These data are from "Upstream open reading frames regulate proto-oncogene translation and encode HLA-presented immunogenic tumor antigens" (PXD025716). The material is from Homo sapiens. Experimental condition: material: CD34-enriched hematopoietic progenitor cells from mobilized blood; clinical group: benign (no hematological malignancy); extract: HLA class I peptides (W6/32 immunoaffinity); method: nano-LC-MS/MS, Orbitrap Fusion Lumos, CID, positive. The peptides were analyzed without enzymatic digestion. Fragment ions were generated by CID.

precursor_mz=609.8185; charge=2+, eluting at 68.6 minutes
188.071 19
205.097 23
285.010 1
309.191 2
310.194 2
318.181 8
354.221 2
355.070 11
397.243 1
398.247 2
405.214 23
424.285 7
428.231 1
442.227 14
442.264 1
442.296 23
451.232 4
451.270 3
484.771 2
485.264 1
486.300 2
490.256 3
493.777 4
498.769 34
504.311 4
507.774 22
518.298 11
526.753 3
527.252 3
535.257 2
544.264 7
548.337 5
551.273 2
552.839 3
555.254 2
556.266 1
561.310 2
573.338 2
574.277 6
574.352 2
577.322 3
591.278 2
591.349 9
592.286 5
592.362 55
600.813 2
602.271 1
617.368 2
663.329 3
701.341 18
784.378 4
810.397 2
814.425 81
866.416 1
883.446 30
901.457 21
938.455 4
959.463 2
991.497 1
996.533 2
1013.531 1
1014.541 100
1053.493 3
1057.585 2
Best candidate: ARMNEVISLW
Est. probability: 99%
Formula: C54H87N15O15S | Calculated monoisotopic mass: 1217.6227 Da | Precursor error: -0.2 ppm | Share of listed intensity explained: 65% | Cleavages seen: 6 of 9 | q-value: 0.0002 | Taxon: Homo sapiens | Precursor neutral mass: 1217.622 Da
Ions assigned:
- 205.10: y1
- 318.18: y2
- 405.21: y3
- 442.23: b8-H2O++
- 451.23: b8++
- 498.77: b9-H2O++
- 507.77: b9++
- 518.30: y4
- 574.28: a5
- 600.81: p-H2O++
- 602.27: b5
- 617.37: y5
- 701.34: b6
- 814.43: b7
- 883.45: b8-H2O
- 901.46: b8
- 991.50: y8
- 996.53: b9-H2O
- 1014.54: b9